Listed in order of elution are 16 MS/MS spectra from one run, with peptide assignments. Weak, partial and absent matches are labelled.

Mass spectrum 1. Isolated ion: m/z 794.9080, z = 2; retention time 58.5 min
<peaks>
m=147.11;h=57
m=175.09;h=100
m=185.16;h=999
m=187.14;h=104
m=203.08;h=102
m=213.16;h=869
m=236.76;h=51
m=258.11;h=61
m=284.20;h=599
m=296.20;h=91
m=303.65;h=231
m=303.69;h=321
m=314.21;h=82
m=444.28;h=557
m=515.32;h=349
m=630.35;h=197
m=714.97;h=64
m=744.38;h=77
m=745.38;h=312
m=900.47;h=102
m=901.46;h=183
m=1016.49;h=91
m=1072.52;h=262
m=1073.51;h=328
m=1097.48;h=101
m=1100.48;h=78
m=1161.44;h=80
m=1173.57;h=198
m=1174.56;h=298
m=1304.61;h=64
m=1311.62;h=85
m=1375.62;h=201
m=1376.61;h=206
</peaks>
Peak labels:
y1 147.11
y4 444.28
y5 515.32
y6 630.35
y7 744.38
y9 900.47
y11 1072.52
y12 1173.57
y13 1304.61
b2 213.16
b3 284.20
b11 1073.51
a2 185.16
internal AM-CO 175.09
internal AM 203.08
y7 iso1 745.38
y9 iso1 901.46
Sequence: IVAMTGDGVNDAPSLK via the M+1 peak, probable
Monoisotopic mass: 1586.7974 Da; Backbone bonds with an ion: 10 of 15

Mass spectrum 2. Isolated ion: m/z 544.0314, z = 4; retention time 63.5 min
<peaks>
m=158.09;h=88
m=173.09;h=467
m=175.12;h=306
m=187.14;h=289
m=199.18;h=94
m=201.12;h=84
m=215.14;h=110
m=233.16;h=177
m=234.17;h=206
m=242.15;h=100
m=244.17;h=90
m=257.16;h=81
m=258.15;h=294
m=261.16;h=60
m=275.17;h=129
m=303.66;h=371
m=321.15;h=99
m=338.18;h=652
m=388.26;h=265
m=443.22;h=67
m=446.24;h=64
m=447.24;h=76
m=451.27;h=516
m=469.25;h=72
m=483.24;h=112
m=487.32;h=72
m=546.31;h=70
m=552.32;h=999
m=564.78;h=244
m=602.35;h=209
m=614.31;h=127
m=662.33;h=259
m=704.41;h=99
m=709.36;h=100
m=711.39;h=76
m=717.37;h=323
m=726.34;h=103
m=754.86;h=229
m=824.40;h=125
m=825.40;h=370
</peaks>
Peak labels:
y1 175.12
y2 338.18
y4 552.32
b2 201.12
y1-NH3 158.09
y2-NH3 321.15
Sequence: VTVEM[Oxidation]SPYDLTRGRITYR, possible

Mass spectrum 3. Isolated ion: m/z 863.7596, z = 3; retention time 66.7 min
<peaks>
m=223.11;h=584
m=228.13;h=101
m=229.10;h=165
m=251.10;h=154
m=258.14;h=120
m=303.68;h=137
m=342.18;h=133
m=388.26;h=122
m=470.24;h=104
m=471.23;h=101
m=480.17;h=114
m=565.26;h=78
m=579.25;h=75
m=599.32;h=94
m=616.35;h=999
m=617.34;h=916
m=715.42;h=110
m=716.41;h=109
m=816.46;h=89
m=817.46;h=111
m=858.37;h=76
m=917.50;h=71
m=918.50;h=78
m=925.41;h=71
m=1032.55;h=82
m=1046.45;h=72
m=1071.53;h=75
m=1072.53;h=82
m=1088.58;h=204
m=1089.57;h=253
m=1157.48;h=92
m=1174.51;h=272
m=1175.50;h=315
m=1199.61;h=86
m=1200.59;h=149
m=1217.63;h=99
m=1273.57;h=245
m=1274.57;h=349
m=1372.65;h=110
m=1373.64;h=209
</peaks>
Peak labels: no assignments
Sequence: none found

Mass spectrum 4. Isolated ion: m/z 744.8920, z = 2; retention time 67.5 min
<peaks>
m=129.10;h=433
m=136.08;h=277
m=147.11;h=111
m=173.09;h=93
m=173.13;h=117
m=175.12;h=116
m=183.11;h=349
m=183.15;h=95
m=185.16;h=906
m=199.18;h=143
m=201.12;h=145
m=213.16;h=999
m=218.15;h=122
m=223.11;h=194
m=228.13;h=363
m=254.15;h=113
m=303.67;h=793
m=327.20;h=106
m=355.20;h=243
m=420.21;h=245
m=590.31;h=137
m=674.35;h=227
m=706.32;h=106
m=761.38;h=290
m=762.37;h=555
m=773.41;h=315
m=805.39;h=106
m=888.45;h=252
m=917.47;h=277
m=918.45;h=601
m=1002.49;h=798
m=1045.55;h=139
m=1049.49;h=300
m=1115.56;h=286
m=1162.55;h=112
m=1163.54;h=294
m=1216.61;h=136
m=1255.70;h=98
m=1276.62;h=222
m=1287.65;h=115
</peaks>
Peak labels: no assignments
Sequence: no peptide assigned
A peptide near this m/z would explain some peaks: VTATINDVAEAVER (2+, m/z 744.39): y1 175.12, b2 201.12, y6 674.35, y7 773.41, y8 888.45, y9 1002.49, y11 1216.61, y12 1287.65

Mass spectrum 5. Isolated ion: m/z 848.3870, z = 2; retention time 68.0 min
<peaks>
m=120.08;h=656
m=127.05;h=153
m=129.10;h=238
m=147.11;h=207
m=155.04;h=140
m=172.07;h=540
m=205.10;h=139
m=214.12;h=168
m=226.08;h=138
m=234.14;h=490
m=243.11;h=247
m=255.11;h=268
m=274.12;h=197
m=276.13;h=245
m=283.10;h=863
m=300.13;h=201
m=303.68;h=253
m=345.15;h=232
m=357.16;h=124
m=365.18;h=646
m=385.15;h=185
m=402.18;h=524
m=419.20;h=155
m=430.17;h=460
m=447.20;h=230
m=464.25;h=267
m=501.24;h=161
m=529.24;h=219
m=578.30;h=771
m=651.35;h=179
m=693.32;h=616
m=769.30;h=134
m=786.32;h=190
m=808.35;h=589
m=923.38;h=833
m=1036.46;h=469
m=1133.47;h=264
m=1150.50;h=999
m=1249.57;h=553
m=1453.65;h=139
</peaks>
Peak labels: no assignments
Sequence: VYSYYNLDETC[Carbamidomethyl]IR, possible

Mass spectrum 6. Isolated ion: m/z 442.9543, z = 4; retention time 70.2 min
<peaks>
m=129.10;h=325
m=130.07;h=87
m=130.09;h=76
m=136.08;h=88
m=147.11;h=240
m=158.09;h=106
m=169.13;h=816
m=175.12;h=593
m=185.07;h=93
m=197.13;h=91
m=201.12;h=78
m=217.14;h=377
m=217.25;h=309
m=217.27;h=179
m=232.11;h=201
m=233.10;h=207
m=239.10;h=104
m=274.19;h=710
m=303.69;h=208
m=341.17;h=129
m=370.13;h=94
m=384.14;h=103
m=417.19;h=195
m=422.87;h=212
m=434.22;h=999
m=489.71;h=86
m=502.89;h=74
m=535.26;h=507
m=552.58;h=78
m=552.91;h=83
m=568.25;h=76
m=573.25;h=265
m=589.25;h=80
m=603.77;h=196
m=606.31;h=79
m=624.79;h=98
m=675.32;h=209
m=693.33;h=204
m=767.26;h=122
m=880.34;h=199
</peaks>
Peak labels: no assignments
Sequence: none found

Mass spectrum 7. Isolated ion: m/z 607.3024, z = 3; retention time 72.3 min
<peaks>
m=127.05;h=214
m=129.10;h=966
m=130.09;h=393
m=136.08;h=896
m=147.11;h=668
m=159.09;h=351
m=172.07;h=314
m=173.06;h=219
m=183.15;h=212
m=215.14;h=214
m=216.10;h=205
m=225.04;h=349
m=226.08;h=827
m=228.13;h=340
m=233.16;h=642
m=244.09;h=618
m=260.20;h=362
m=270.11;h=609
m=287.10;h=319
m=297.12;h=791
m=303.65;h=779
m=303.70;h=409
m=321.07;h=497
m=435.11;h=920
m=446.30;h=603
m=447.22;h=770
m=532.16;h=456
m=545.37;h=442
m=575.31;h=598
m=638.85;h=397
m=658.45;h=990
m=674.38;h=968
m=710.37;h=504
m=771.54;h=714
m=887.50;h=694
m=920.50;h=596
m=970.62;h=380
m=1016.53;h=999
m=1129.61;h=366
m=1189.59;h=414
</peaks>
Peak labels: no assignments
Sequence: no reliable match

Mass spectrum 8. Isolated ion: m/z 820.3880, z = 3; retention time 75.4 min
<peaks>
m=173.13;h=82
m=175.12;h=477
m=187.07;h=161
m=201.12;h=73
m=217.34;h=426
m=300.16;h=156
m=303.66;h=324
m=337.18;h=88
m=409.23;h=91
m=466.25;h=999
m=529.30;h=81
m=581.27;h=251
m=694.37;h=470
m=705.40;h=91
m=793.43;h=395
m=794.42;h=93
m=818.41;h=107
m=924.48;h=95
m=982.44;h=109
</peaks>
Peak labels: no assignments
Sequence: no reliable match

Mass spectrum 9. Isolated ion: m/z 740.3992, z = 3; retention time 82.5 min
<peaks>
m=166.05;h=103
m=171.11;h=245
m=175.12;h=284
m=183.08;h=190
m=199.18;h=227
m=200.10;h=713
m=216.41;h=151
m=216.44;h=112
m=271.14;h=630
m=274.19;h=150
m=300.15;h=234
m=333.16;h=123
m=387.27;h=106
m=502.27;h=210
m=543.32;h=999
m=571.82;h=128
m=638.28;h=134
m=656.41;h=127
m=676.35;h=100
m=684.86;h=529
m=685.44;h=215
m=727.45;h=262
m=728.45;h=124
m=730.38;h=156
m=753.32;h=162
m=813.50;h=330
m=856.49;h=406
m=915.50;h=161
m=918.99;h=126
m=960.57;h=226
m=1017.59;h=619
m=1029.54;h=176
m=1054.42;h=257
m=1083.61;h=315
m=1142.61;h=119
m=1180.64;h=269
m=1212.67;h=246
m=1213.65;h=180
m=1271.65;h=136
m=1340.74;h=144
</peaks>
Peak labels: no assignments
Sequence: none found

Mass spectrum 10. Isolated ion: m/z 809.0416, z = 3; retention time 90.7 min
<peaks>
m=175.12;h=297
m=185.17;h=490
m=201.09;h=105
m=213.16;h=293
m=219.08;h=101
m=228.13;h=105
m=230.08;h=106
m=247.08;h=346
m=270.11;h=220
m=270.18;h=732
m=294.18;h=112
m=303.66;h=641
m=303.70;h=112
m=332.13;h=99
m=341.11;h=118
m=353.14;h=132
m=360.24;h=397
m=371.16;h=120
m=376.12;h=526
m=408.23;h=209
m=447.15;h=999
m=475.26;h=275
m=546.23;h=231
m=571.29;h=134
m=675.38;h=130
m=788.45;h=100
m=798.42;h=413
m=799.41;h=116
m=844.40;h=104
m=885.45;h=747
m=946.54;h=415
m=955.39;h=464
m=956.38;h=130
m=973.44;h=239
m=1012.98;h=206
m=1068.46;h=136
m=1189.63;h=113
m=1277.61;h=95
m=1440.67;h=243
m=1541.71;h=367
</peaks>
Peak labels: no assignments
Sequence: unknown

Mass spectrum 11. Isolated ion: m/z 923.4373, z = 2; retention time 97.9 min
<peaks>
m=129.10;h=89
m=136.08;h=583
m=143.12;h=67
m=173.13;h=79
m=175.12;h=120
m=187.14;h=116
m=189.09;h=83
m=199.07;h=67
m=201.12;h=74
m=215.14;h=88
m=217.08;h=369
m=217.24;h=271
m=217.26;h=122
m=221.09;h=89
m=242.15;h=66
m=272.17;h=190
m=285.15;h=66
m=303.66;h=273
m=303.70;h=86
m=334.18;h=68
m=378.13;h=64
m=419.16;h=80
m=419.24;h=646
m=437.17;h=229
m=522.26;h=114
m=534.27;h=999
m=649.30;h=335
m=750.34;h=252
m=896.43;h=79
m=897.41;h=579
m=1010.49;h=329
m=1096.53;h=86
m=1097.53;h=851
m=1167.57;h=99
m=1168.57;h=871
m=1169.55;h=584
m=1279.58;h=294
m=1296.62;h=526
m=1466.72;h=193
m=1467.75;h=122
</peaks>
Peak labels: no assignments
Sequence: not identified

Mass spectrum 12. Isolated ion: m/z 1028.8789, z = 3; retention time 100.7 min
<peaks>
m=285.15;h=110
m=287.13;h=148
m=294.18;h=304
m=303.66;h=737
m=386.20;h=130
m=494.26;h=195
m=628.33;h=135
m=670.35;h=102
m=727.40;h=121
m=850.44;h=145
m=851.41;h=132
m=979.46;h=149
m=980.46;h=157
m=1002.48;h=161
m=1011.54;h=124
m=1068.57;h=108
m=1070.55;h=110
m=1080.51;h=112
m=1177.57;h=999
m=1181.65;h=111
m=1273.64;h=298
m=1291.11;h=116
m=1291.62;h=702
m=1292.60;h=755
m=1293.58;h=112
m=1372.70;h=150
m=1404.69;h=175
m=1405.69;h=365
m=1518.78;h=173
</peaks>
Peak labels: no assignments
Sequence: unidentified

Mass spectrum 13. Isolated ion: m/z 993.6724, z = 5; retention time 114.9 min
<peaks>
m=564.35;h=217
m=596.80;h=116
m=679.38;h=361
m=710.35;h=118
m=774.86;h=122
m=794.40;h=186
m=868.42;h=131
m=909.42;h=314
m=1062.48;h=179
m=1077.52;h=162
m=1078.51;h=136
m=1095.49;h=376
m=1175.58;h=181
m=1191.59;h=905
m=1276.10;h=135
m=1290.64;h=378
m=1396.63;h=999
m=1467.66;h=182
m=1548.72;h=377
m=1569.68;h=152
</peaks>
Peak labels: no assignments
Sequence: unidentified

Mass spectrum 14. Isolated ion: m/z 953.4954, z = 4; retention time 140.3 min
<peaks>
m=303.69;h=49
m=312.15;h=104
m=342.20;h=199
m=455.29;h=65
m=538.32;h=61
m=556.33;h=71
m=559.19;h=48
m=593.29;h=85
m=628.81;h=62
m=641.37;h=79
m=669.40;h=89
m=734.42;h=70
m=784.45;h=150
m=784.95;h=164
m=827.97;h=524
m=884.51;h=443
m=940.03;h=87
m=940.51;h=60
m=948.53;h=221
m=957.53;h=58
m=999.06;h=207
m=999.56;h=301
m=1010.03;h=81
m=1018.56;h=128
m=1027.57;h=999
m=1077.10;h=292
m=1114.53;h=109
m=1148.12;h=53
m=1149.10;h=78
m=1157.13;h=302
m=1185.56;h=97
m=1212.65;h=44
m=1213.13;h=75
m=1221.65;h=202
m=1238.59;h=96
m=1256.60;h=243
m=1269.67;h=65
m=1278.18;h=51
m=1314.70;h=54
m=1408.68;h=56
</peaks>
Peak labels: no assignments
Sequence: no confident match

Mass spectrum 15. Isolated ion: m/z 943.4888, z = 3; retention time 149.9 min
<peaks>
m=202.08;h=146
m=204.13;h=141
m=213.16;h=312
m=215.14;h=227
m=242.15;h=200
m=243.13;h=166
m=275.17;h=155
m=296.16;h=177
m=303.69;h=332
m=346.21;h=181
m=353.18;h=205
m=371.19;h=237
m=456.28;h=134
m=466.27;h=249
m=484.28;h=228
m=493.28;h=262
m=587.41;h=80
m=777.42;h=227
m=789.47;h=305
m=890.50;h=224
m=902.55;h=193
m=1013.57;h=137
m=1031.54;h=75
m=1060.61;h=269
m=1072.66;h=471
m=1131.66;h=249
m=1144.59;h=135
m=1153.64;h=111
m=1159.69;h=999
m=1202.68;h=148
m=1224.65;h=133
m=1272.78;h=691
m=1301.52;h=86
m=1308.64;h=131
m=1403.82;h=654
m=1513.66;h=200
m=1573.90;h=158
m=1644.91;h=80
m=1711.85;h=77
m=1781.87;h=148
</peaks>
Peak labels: no assignments
Sequence: no peptide assigned
A peptide near this m/z would explain some peaks: EIAGLMLSGLISDTLLLK (2+, m/z 944.05): b2 243.13, b4 371.19, b5 484.28, y5 587.41, y7 789.47, y8 902.55, y10 1072.66, y11 1159.69, y12 1272.78, y13 1403.82

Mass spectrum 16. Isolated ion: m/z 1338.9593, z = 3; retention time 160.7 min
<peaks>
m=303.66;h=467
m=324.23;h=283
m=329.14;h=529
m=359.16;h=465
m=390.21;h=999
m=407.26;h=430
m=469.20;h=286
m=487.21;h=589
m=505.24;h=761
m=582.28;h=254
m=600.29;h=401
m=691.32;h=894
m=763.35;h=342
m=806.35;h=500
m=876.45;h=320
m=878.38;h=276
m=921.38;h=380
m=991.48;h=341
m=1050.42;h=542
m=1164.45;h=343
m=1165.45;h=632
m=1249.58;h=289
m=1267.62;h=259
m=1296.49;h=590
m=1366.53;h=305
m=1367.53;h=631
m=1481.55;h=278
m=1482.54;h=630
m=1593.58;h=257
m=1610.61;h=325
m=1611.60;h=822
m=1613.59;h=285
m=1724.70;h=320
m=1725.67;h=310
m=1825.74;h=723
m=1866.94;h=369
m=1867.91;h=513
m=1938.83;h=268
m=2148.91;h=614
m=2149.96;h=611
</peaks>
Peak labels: no assignments
Sequence: no confident match
A peptide near this m/z would explain some peaks: SAAEQIDYIEELVNKYPIITIEDAMDENDWDGWK (3+, m/z 1338.63): b4 359.16, y3 390.21, b5 487.21, y4 505.24, y5 691.32, y6 806.35, b8 878.38, b9 991.48, y11 1366.53, y13 1610.61

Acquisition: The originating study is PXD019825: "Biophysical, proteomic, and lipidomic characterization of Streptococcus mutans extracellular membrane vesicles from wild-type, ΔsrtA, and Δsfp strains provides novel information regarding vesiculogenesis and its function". Source species: Streptococcus mutans serotype C. Sample conditions: material: cytoplasmic membrane; medium: Terleckyj defined medium; genotype: wild type. Digestion was done with trypsin. The instrument was Q Exactive HF.